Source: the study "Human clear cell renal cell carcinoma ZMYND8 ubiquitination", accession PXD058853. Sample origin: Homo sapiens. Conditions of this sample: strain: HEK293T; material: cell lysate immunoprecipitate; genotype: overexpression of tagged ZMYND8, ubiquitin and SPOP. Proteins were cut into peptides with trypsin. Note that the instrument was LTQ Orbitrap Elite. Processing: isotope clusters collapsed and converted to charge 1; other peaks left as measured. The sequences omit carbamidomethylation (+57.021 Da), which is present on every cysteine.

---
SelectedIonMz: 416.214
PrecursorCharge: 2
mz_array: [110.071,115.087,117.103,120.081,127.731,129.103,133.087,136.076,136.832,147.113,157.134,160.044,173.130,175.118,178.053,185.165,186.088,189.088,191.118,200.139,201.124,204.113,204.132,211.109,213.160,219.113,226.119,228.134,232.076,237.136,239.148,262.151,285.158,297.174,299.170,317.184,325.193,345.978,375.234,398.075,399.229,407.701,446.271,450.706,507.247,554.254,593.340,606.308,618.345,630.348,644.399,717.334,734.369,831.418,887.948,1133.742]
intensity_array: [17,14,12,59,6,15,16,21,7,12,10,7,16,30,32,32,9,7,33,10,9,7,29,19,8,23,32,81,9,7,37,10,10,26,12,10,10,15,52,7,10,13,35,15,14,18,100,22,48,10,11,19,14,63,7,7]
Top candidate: PQVTSDGK
Estimated probability: 70%
Close rivals: other [30%]
Interpreted peaks: y1-18 (129.10); y1 (147.11); y2 (204.13); b2 (226.12); b3 (325.19); parent-17^2+ (407.70); y5 (507.25); y6 (606.31); y7-17 (717.33); y7 (734.37); parent (831.42)